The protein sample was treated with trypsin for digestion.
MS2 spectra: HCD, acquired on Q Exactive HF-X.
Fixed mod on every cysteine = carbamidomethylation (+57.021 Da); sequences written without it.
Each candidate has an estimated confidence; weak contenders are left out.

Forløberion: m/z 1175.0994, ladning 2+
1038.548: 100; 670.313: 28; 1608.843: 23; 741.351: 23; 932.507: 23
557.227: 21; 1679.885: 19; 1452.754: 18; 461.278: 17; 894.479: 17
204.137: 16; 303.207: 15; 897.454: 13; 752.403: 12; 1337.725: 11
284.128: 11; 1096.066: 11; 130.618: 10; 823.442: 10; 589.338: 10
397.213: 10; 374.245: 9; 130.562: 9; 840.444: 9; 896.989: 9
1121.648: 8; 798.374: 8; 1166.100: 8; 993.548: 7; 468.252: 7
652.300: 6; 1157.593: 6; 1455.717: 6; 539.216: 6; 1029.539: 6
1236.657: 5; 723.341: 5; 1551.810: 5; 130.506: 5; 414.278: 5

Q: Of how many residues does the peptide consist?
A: Length: 24 residues.

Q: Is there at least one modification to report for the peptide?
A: The answer is no.

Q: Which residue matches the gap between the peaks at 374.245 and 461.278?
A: With a residue mass of 87.032, serine (S) matches the gap of 87.033.

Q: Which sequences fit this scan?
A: SADPDALAGVDTDKVAAYQSAVGK (prob. 99%)

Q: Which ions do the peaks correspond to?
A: 1038.548 is y21²⁺, 670.313 is b7, 1608.843 is y16, 741.351 is b8, 932.507 is y19²⁺, 557.227 is b6, 1679.885 is y17, 1452.754 is y14, 461.278 is y5, 894.479 is y9, 204.137 is y2, 303.207 is y3, 752.403 is y7, 1337.725 is y13, 284.128 is internal ADP, 1096.066 is y22²⁺, 823.442 is y8, 589.338 is y6, 397.213 is internal PDAL, 374.245 is y4, 840.444 is y17²⁺, 896.989 is y18²⁺, 1121.648 is y11, 798.374 is b9, 1166.100 is precursor-H2O²⁺, 993.548 is y10, 468.252 is internal PDALA, 652.300 is b7-H2O, 1455.717 is b15, 539.216 is b6-H2O, 1029.539 is y21-H2O²⁺, 723.341 is b8-H2O, 1551.810 is y15

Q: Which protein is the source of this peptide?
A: Aminopeptidase (CKN69_01890, A0A2R7ZYV4, Carnobacterium divergens), residues 105 to 128; it is shared, with other genes numbering 1.

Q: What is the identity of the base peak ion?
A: It is y21²⁺ at m/z 1038.548: the last 21 residues (PDALAGVDTDKVAAYQSAVGK), charge 2+.

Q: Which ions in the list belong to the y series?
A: y2, y3, y4, y5, y6, y7, y8, y9, y10, y11, y13, y14, y15, y16, y17, y18, y19, y21 and y22.

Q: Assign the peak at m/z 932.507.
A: The peak at m/z 932.507 comes from y19²⁺, that is, the last 19 residues (ALAGVDTDKVAAYQSAVGK), charge 2+.